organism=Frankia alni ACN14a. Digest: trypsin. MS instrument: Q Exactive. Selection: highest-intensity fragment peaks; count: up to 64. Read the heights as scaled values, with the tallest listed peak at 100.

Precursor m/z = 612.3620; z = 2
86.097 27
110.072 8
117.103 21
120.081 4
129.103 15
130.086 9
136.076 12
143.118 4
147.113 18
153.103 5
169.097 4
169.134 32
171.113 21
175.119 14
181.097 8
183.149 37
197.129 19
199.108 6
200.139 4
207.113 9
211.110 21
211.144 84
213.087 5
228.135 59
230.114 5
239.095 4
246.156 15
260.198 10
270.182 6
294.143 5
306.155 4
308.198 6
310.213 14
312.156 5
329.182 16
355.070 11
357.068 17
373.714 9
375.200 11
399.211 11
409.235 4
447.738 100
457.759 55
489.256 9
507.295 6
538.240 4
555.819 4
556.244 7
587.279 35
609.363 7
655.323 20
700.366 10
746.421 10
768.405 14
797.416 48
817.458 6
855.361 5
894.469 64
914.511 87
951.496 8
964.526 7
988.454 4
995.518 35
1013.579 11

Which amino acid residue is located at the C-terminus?
K, lysine.

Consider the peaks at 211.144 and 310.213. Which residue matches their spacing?
Here the gap is 99.069, a match for valine (V) with its residue mass of 99.068.

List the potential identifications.
1) LPVPAHSYVLK, probability 99%

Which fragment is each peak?
| m/z | ion |
|---|---|
| 86.097 | imm. L/I |
| 110.072 | imm. H |
| 129.103 | y1-H2O |
| 130.086 | y1-NH3 |
| 136.076 | imm. Y |
| 147.113 | y1 |
| 183.149 | a2 |
| 211.144 | b2 |
| 260.198 | y2 |
| 306.155 | int. PAH |
| 310.213 | b3 |
| 373.714 | y6 2+ |
| 409.235 | y7 2+ |
| 457.759 | y8 2+ |
| 507.295 | y9 2+ |
| 555.819 | y10 2+ |
| 609.363 | y5 |
| 655.323 | int. PAHSYV |
| 746.421 | y6 |
| 817.458 | y7 |
| 914.511 | y8 |
| 964.526 | b9 |
| 1013.579 | y9 |

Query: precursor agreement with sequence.
The error is +1.7 ppm, given a calculated m/z of 612.3610.